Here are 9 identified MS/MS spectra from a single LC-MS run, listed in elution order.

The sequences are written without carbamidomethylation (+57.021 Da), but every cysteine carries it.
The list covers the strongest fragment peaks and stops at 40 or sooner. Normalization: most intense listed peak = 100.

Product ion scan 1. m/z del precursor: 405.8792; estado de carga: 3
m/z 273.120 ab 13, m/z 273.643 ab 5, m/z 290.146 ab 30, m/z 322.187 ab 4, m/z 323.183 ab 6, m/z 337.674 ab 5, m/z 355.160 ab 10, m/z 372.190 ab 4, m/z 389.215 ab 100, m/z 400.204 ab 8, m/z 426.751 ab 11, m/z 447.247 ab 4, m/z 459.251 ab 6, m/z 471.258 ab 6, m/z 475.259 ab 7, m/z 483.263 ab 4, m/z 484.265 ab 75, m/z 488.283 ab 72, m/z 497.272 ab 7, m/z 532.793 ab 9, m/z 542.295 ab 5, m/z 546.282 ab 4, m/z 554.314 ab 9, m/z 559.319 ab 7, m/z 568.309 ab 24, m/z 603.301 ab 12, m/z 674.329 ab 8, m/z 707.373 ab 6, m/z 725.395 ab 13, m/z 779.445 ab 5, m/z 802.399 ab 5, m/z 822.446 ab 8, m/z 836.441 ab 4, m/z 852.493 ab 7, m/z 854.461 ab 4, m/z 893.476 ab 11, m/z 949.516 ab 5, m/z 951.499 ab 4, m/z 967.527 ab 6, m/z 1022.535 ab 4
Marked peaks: 273.643 [y4(2+)]; 322.187 [y2]; 337.674 [y6(2+)]; 400.204 [parent-17(3+)]; 459.251 [y3]; 471.258 [b5]; 542.295 [b6]; 546.282 [y4]; 603.301 [y5]; 674.329 [y6]; 802.399 [y8]
Best candidate: KGDLGAAGSHFR
How sure: good, 90%
Not ruled out: none in contention
Likely interfering peptide: LENKKPAADPAVVDR (4+), giving 290.146 [y2]; 389.215 [y3]; 488.283 [y4]; 559.319 [y5]; 852.493 [b8]; 967.527 [b9]

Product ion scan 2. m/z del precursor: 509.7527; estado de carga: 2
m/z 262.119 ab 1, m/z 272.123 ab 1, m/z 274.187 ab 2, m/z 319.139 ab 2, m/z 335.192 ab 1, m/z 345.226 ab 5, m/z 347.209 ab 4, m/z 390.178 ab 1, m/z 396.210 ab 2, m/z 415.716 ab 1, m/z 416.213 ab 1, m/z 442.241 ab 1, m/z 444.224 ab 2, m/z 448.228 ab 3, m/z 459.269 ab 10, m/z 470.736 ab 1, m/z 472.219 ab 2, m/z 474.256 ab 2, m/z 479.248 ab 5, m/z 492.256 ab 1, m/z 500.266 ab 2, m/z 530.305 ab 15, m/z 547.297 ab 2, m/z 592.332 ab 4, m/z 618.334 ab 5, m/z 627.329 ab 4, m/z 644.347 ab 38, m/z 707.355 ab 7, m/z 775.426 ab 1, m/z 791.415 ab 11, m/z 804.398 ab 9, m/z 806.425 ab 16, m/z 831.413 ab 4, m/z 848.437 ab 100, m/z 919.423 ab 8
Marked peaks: 272.123 [b3]; 448.228 [y3]; 547.297 [y4]; 618.334 [y5]; 804.398 [y7]; 919.423 [y8]
Best candidate: VDGEAVWSR
How sure: good, 90%
Not ruled out: none in contention
Likely interfering peptide: AVGFNANAVR (2+), giving 274.187 [y2]; 345.226 [y3]; 459.269 [y4]; 530.305 [y5]; 644.347 [y6]; 791.415 [y7]; 848.437 [y8]

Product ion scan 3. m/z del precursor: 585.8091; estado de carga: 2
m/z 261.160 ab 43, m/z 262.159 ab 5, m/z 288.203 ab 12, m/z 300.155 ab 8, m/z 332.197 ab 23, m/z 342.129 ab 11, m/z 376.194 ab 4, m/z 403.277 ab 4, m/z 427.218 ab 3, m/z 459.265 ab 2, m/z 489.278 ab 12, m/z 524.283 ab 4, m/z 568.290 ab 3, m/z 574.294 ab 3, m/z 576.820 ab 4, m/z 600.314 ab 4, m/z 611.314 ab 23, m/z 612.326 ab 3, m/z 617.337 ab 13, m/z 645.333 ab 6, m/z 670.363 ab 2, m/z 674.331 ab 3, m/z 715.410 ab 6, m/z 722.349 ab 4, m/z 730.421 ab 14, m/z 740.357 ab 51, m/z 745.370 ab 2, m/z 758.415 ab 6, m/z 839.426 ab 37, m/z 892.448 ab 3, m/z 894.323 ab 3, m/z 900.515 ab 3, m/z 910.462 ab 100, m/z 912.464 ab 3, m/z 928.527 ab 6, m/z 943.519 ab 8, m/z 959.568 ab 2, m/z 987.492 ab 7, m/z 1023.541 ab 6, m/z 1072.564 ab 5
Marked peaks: 261.160 [b2]; 300.155 [int AVE]; 332.197 [b3]; 524.283 [y4]; 611.314 [y5]; 722.349 [y6-18]; 740.357 [y6]; 839.426 [y7]; 892.448 [y8-18]; 910.462 [y8]; 1023.541 [y9]
Best candidate: FLAVESTTFR
How sure: firm, 99%
Not ruled out: none in contention

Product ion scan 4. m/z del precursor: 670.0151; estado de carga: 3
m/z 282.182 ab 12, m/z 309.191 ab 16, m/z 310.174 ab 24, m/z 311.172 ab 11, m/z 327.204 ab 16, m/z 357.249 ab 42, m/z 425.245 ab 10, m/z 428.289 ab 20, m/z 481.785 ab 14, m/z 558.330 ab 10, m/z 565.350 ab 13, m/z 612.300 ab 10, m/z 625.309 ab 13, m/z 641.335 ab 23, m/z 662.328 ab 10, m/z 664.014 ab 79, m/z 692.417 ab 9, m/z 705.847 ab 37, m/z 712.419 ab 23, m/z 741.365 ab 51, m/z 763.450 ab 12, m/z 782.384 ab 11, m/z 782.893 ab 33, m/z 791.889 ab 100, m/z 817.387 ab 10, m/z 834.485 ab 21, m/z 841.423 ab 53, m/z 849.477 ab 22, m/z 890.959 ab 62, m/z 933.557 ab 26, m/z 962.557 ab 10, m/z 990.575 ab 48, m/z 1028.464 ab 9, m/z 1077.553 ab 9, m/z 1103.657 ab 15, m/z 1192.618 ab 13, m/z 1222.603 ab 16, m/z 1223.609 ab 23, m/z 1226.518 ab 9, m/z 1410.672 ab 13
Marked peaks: 282.182 [int API]; 309.191 [b3-18]; 310.174 [b3-17]; 327.204 [b3]; 357.249 [y3]; 425.245 [y7(2+)]; 428.289 [y4]; 481.785 [y8(2+)]; 565.350 [y5]; 662.328 [y11(2+)]; 664.014 [parent-18(3+)]; 705.847 [y12(2+)]; 712.419 [y6]; 741.365 [y13(2+)]; 782.893 [y14-18(2+)]; 791.889 [y14(2+)]; 817.387 [b15-18(2+)]; 841.423 [y15(2+)]; 849.477 [y7]; 890.959 [y16(2+)]; 962.557 [y8]; 1028.464 [b10-18]; 1192.618 [y10]; 1410.672 [y12]
Best candidate: QVVVTASMDDLHFHAPIK
How sure: firm, 99%
Not ruled out: none in contention
Likely interfering peptide: IASVIHAAAVGLES (2+), giving 763.450 [b8]; 834.485 [b9]; 933.557 [b10]; 990.575 [b11]; 1103.657 [b12]

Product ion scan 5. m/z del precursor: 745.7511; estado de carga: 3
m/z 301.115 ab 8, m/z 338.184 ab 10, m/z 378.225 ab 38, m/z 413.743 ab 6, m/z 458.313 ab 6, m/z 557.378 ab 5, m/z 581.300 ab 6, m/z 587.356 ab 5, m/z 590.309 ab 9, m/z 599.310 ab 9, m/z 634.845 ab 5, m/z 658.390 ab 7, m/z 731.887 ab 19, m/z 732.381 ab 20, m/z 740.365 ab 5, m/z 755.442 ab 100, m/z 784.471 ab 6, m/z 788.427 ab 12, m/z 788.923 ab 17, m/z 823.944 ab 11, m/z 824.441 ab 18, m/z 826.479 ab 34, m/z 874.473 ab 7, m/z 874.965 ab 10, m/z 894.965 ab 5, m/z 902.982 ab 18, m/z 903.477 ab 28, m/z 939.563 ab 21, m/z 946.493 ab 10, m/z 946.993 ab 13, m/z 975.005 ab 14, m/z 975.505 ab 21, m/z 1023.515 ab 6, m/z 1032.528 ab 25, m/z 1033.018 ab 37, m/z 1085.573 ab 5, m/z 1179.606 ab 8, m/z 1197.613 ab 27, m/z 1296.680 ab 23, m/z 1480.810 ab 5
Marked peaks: 338.184 [int VTH]; 378.225 [y7(2+)]; 413.743 [y8(2+)]; 458.313 [y4]; 587.356 [y5]; 590.309 [b12-18(2+)]; 599.310 [b12(2+)]; 658.390 [y6]; 755.442 [y7]; 826.479 [y8]; 939.563 [y9]; 1179.606 [b12-18]; 1197.613 [b12]; 1296.680 [b13]; 1480.810 [b15]
Best candidate: VLSVTHVDTSTGVLAPAEALVR
How sure: good, 90%
Not ruled out: none in contention

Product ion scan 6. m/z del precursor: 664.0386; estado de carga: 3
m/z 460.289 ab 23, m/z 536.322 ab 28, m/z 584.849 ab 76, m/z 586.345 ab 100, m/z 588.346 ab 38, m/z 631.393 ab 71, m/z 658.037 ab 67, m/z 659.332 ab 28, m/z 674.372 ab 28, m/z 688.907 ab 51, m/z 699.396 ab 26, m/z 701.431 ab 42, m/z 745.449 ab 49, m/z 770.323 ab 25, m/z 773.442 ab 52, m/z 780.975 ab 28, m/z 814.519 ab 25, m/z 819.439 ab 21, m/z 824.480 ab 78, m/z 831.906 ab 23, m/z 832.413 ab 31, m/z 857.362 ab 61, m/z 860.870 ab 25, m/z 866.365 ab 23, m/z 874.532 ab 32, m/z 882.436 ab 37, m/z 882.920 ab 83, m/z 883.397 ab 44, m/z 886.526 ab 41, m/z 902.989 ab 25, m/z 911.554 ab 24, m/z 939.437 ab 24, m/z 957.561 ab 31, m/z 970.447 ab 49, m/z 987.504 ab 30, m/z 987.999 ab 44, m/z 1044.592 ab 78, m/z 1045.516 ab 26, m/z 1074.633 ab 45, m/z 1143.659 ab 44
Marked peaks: 460.289 [y4]; 586.345 [y10(2+)]; 588.346 [y5]; 658.037 [parent-18(3+)]; 701.431 [y6]; 814.519 [y7]; 1074.633 [y9]
Best candidate: LSKYPETPPYLLQLATR
How sure: good, 90%
Not ruled out: none in contention

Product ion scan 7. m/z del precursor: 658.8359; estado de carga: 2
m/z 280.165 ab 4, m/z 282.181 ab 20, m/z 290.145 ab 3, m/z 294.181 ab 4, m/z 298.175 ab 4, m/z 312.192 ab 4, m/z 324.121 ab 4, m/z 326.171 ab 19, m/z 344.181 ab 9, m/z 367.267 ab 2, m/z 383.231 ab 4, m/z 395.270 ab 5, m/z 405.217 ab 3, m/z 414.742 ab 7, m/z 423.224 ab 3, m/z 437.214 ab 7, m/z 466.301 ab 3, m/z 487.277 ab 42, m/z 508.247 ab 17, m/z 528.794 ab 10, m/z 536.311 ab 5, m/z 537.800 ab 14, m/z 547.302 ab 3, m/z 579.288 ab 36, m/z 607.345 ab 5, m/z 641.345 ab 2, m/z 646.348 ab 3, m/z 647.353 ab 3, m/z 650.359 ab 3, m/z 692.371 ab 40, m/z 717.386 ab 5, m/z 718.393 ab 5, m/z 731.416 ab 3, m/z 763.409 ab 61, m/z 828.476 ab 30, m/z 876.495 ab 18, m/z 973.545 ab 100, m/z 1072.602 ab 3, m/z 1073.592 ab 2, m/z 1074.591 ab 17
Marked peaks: 324.121 [b3-18]; 414.742 [y8(2+)]; 547.302 [y5]; 731.416 [y7]; 828.476 [y8]; 1072.602 [y10]
Best candidate: EDPFPALVAMAR
How sure: good, 90%
Not ruled out: none in contention
Likely interfering peptide: ELTPLALAAFDR (2+), giving 290.145 [y2]; 344.181 [b3]; 437.214 [y3]; 579.288 [y5]; 692.371 [y6]; 763.409 [y7]; 876.495 [y8]; 973.545 [y9]; 1074.591 [y10]

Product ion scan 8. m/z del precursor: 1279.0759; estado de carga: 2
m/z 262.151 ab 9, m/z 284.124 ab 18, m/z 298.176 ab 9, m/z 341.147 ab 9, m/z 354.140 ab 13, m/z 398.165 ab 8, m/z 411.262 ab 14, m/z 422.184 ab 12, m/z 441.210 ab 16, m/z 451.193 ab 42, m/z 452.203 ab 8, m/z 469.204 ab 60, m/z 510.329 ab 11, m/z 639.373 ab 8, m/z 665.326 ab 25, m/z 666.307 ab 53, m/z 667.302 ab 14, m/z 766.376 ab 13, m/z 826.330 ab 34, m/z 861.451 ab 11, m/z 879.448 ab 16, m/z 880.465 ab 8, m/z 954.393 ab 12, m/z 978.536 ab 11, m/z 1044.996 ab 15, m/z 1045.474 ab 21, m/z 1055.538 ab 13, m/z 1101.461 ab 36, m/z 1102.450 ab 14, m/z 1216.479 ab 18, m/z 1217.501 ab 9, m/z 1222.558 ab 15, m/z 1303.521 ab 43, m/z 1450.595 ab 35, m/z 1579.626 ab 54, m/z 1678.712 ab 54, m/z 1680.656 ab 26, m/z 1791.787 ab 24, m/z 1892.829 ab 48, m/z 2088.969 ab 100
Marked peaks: 262.151 [y2]; 284.124 [int GPE]; 298.176 [int PVT]; 341.147 [b4]; 398.165 [b5]; 411.262 [int PVTI]; 422.184 [y3]; 441.210 [a6]; 451.193 [b6-18]; 469.204 [b6]; 510.329 [int PVTIV]; 639.373 [int PVTIVE]; 665.326 [b8]; 666.307 [y5]; 766.376 [b9]; 826.330 [y6]; 861.451 [b10-18]; 879.448 [b10]; 954.393 [y7]; 978.536 [b11]; 1044.996 [y17(2+)]; 1101.461 [y8]; 1216.479 [y9]; 1303.521 [y10]; 1450.595 [y11]; 1579.626 [y12]; 1678.712 [y13]; 1791.787 [y14]; 1892.829 [y15]; 2088.969 [y17]
Best candidate: GGPEGAPVTIVEFSDFQCPFCSR
How sure: firm, 99%
Not ruled out: none in contention

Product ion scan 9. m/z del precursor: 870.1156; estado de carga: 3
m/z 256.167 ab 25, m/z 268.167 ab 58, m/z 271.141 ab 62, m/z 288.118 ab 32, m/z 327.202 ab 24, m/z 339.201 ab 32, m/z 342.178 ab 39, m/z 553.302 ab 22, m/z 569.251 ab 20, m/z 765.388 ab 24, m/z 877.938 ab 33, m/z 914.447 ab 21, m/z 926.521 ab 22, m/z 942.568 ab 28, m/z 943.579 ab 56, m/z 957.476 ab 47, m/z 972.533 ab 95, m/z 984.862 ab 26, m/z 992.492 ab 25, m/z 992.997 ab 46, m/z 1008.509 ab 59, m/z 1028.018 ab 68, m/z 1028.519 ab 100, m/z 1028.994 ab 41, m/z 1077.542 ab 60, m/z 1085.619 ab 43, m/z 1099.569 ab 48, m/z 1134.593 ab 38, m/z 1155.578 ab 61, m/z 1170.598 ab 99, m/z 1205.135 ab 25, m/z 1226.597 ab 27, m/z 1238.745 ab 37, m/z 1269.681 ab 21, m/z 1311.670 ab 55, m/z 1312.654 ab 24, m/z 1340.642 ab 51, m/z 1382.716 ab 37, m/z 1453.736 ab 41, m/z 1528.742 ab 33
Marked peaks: 256.167 [int AAI]; 271.141 [b3]; 342.178 [b4]; 877.938 [y16(2+)]; 992.492 [y19(2+)]; 992.997 [y19(2+) M+1]; 1028.018 [y20(2+)]; 1028.519 [y20(2+) M+1]; 1077.542 [y21(2+)]; 1205.135 [y24(2+)]; 1311.670 [y11]; 1453.736 [y13]
Best candidate: AQAAIVAASAGMLAAGMLNHDLNLER
How sure: good, 90%
Not ruled out: none in contention

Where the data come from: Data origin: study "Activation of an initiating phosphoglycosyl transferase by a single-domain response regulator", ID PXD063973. Biological source: Myxococcus xanthus DK 1622. The protease used was trypsin. Fragmentation was carried out by HCD, with Orbitrap Exploris 480 as the instrument.